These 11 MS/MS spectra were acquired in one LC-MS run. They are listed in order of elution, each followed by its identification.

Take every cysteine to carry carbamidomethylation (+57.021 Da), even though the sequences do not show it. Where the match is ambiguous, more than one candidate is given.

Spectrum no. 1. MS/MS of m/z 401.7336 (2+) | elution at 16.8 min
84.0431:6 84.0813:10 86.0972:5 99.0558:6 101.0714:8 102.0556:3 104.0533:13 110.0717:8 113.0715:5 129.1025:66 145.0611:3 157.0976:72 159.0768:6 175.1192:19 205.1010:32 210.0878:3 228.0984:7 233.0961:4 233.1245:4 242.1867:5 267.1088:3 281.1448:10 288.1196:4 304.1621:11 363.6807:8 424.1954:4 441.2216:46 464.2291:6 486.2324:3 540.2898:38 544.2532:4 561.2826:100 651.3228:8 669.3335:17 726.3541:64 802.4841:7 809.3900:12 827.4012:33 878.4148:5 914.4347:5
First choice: LKPASMR
Probability correct: 85%
Modifications: none
Residues whose order the peaks leave open: L1-K2, A4-M6
Assigned peaks: 175.12 y1, 464.23 y4, 561.28 y5, 281.14 y5(2+), 242.19 b2, 544.25 y5-17, 84.08 K-17 immonium, 86.10 L/I immonium, 104.05 M immonium
Looks chimeric with: TMGSTGEVHER/3 at m/z 401.85, with 233.10 b2, 304.16 y2, 441.22 y3, 540.29 y4, 669.33 y5, 726.35 y6, 827.40 y7, 914.43 y8

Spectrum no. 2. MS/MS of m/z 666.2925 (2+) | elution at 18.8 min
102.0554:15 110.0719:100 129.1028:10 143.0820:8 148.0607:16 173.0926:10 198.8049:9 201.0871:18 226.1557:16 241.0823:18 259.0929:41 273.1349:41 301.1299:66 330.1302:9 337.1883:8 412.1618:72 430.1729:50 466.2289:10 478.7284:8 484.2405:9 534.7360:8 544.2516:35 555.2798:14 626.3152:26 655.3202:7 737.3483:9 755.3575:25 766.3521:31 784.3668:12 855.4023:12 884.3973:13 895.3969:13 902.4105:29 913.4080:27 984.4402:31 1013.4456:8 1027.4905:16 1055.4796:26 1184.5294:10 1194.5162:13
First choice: HYEPKEEAAEE
Probability correct: 99%
Modifications: none
From protein: Uncharacterized protein (FUT82_07795, A0A0B7GPS7)
Residues whose order the peaks leave open: P4-K5
Assigned peaks: 148.06 y1, 902.41 y8, 1194.52 y10, 301.13 b2, 430.17 b3, 655.32 b5, 784.37 b6, 913.41 b7, 984.44 b8, 1055.48 b9, 1184.53 b10, 259.09 y2-18, 330.13 y3-18, 884.40 y8-18, 1013.45 y9-18, 412.16 b3-18, 766.35 b6-18, 895.40 b7-18, 273.13 a2, 1027.49 a9, 143.08 internal AA, 173.09 internal EA-28, 201.09 internal EA, 226.16 internal PK, 484.24 internal EPKE, 555.28 internal PKEEA, 626.32 internal PKEEAA, 102.06 E immonium, 110.07 H immonium

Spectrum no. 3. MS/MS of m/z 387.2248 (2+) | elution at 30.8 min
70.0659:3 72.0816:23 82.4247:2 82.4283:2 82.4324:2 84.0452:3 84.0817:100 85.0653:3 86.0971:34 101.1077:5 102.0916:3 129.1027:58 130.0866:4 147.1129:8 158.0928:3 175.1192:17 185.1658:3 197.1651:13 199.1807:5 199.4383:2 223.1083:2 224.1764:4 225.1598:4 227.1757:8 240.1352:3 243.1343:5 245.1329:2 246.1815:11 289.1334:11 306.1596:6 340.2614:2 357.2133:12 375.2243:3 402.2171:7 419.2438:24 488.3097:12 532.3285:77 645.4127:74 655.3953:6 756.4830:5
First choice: EGVLEVK
Probability correct: 98%
Modifications: none
Residues whose order the peaks leave open: E1-V3
Assigned peaks: 147.11 y1, 246.18 y2, 375.22 y3, 488.31 y4, 129.10 y1-18, 130.09 y1-17, 357.21 y3-18, 72.08 V immonium, 84.05 E-18 immonium, 84.08 K-17 immonium, 86.10 L/I immonium, 101.11 K immonium

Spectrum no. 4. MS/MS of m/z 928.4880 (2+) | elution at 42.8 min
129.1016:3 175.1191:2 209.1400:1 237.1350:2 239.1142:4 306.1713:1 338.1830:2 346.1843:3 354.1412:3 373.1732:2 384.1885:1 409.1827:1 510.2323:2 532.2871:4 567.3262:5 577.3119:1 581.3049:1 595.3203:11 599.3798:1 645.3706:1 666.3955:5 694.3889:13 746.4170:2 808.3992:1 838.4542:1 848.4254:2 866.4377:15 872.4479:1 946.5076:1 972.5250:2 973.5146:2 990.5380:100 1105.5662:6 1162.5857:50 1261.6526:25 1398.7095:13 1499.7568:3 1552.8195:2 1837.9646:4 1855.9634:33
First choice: LKDTHVGDPFTLSVGNR
Probability correct: 99%
Modifications: none
From protein: Flagellar motor switch protein FliM (fliM, A0A0B7GXU4)
Residues whose order the peaks leave open: L1-D3, P9-F10, S13-V14, G15-N16
Assigned peaks: 175.12 y1, 346.18 y3, 532.29 y5, 645.37 y6, 746.42 y7, 990.54 y9, 1105.57 y10, 1162.59 y11, 1261.65 y12, 1398.71 y13, 1499.76 y14, 595.32 b5, 694.39 b6, 866.44 b8, 972.53 y9-18, 973.51 y9-17, 577.31 b5-18, 848.43 b8-18, 567.33 a5, 666.40 a6, 1855.96 prec, 209.14 internal HV-28, 237.14 internal HV, 239.11 internal TH, 338.18 internal THV, 354.14 internal DTH, 409.18 internal HVGD

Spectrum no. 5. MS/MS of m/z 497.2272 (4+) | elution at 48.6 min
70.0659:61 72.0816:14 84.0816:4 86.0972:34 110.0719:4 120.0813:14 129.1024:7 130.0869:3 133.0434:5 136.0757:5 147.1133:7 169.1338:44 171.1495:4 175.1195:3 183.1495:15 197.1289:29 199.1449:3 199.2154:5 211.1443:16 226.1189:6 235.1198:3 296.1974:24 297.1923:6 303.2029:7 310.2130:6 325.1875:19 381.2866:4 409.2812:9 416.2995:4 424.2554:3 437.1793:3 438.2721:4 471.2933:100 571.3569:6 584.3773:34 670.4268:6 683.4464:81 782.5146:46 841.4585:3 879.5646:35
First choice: HPDSFCSGAADFYDKLR
Probability correct: 90%
Modifications: only the fixed ones
Residues whose order the peaks leave open: H1-P2, D3-S4, F5-D11, F12-D14, K15-L16
Assigned peaks: 175.12 y1, 416.30 y3, 841.46 y6, 235.12 b2, 437.18 b4, 70.07 P immonium, 84.08 K-17 immonium, 86.10 L/I immonium, 110.07 H immonium, 120.08 F immonium, 133.04 C(cam) immonium, 136.08 Y immonium
Looks chimeric with: LPVVIPAGVK/2 at m/z 496.83, with 147.11 y1, 211.14 b2, 303.20 y3, 310.21 b3, 409.28 b4, 471.29 y5, 584.38 y6, 683.45 y7, 782.51 y8, 879.56 y9

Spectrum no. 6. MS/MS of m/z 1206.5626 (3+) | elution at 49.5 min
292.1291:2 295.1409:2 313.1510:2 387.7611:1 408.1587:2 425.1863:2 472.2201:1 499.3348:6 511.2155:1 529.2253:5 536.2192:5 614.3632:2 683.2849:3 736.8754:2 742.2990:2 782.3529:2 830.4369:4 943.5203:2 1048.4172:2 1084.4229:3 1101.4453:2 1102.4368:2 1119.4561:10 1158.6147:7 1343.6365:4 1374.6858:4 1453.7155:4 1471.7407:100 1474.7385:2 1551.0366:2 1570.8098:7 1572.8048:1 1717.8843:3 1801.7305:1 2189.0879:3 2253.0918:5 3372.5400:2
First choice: FVPSQTDSGSSSNAPM[Oxidation]YQFVPSEGGTISEDRPVK
Probability correct: 90%
Modifications: oxidation on M16
From protein: Probable endolytic peptidoglycan transglycosylase RlpA (rlpA, A0A0B7H2L3)
Residues whose order the peaks leave open: F1-A14, P15-Q18, S22-E23, G24-T26, S28-E29, R31-K34
Assigned peaks: 499.33 y4, 614.36 y5, 830.44 y7, 943.52 y8, 1158.61 y11, 1374.69 y13, 1471.74 y14, 1570.81 y15, 1717.88 y16, 2253.09 y20, 2189.09 y20-64, 292.13 internal YQ, 295.14 internal PSQ-18, 313.15 internal PSQ, 408.16 internal PM[Oxidation]Y, 529.23 internal PSQTD, 536.22 internal PM[Oxidation]YQ, 683.28 internal PM[Oxidation]YQF, 782.35 internal PM[Oxidation]YQFV

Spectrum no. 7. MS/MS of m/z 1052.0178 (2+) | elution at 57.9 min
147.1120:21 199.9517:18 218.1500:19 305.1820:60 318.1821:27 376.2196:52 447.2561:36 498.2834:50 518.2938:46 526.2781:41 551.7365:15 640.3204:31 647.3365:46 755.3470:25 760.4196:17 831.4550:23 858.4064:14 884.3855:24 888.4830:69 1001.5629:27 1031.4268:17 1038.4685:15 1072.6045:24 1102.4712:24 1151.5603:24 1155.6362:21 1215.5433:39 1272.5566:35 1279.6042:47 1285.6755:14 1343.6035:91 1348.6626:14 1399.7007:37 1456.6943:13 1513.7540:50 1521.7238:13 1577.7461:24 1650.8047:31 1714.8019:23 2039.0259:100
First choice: GIFAHNDEM[Oxidation]ALGAIEAAASAK
Probability correct: 99%
Modifications: oxidation on M9
Residues whose order the peaks leave open: G1-F3
Assigned peaks: 147.11 y1, 218.15 y2, 305.18 y3, 376.22 y4, 447.26 y5, 518.29 y6, 647.34 y7, 760.42 y8, 831.46 y9, 888.48 y10, 1001.56 y11, 1072.60 y12, 1577.75 y16, 1714.80 y17, 318.18 b3, 526.28 b5, 640.32 b6, 755.35 b7, 884.39 b8, 1031.43 b9, 1102.47 b10, 551.74 b10(2+), 1215.54 b11, 1272.56 b12, 1343.60 b13, 1456.69 b14, 1155.64 y13-64, 1399.70 y15-64, 1513.75 y16-64, 1650.80 y17-64, 1038.47 b10-64, 1279.60 b13-64, 1521.72 b15-64, 498.28 a5

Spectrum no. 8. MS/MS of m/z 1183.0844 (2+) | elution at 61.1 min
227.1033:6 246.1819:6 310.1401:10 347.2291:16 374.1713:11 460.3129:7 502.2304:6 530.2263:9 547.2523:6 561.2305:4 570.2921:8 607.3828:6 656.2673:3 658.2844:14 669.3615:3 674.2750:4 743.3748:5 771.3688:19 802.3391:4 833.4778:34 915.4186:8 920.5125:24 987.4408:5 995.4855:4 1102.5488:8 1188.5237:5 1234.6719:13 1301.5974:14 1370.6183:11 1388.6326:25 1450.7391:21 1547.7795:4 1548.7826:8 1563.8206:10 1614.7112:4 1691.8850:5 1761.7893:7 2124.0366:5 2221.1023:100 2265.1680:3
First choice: GSPPDGYQISESNISPEFITVK
Probability correct: 99%
Modifications: none
From protein: YbbR-like domain-containing protein (FUT82_13525, A0A0B7GU25)
Residues whose order the peaks leave open: G1-S2, P4-Y7, S10-E11, S12-I14, P16-E17, V21-K22
Assigned peaks: 246.18 y2, 347.23 y3, 460.31 y4, 607.38 y5, 833.48 y7, 920.51 y8, 1234.67 y11, 1450.74 y13, 1563.82 y14, 1691.89 y15, 2124.04 y19, 2221.10 y20, 674.28 b7, 802.34 b8, 915.42 b9, 1102.55 y20-17(2+), 656.27 b7-18, 227.10 internal PE, 310.14 internal PPD, 374.17 internal PEF, 530.23 internal PPDGY, 561.23 internal PDGYQ, 658.28 internal PPDGYQ

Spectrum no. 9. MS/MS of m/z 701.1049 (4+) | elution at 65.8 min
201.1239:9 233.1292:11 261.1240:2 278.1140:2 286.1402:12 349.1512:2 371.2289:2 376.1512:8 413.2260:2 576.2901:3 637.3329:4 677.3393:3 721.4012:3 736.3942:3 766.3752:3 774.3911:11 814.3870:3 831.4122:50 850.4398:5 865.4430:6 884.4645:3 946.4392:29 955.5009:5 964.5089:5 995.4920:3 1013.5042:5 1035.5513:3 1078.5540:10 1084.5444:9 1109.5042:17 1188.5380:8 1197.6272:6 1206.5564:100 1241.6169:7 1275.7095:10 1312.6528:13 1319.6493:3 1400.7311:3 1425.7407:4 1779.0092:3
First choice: GIDIEGITHVVNYAIPYDGPTYTHR
Probability correct: 90%
Modifications: none
Residues whose order the peaks leave open: G1-D3, I4-V10, V11-A14, T23-R25
Assigned peaks: 413.23 y3, 576.29 y4, 677.34 y5, 774.39 y6, 831.41 y7, 946.44 y8, 1109.50 y9, 1206.56 y10, 1319.65 y11, 286.14 b3, 1035.55 b10, 814.39 y7-17, 1188.54 y10-18, 233.13 internal PY-28, 261.12 internal PY, 278.11 internal NY, 349.15 internal NYA, 376.15 internal PYD

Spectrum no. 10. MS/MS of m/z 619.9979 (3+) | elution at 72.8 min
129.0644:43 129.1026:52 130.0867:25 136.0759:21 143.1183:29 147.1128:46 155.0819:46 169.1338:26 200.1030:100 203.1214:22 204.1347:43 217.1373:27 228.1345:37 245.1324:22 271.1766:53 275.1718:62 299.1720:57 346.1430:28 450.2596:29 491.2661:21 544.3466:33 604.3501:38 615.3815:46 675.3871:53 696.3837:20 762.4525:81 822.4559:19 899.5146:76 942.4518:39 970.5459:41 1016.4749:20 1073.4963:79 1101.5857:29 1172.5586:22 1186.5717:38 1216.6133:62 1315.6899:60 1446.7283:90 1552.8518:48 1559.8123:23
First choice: AGAVLMVDMAHFAGLVAGK
Probability correct: 99%
Modifications: none
From protein: Serine hydroxymethyltransferase (glyA, A0A0B7GS79)
Residues whose order the peaks leave open: A1-G2, G14-V16
Assigned peaks: 147.11 y1, 204.13 y2, 275.17 y3, 544.35 y6, 615.38 y7, 762.45 y8, 899.51 y9, 450.26 y9(2+), 970.55 y10, 1101.59 y11, 1216.61 y12, 1315.69 y13, 1446.73 y14, 1559.81 y15, 129.06 b2, 200.10 b3, 299.17 b4, 129.10 y1-18, 130.09 y1-17, 271.18 a4, 217.14 internal LM-28, 228.13 internal GAV, 245.13 internal LM, 346.14 internal MVD
Looks chimeric with: FTNLNNFDAFAINMVK/3 at m/z 620.31, with 491.27 y4, 604.35 y5, 675.39 y6, 822.46 y7

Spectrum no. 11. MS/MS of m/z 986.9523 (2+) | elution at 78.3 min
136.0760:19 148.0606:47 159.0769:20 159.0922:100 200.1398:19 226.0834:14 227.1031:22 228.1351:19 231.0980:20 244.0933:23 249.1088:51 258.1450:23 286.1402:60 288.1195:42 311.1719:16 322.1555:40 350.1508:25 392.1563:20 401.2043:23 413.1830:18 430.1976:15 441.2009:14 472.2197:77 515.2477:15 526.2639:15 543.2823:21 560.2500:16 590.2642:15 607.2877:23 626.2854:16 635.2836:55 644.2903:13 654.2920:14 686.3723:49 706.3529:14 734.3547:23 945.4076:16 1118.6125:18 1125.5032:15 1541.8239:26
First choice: DGIWYVNNYSVENLGTE
Probability correct: 90%
Modifications: none
From protein: Uncharacterized protein (FUT82_09005, A0A0B7GSV9)
Residues whose order the peaks leave open: D1-I3, N7-Y9, S10-G15
Assigned peaks: 148.06 y1, 249.11 y2, 286.14 b3, 472.22 b4, 635.28 b5, 734.35 b6, 1125.50 b9, 231.10 y2-18, 288.12 y3-18, 401.20 y4-18, 515.25 y5-18, 644.29 y6-18, 945.41 b8-17, 258.15 a3, 607.29 a5, 706.35 a6, 159.08 internal GT, 200.14 internal NL-28, 226.08 internal EN-18, 228.14 internal NL, 244.09 internal EN, 322.16 internal WY-28, 350.15 internal WY, 392.16 internal NNY, 430.20 internal SVEN, 136.08 Y immonium, 159.09 W immonium

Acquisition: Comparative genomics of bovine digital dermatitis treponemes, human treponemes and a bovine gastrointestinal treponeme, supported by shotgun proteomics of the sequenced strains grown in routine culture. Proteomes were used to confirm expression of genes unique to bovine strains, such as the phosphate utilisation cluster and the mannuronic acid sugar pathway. The sample: organism: Treponema phagedenis; material: cell pellet. The proteins underwent trypsin digestion. Acquisition instrument: Q Exactive.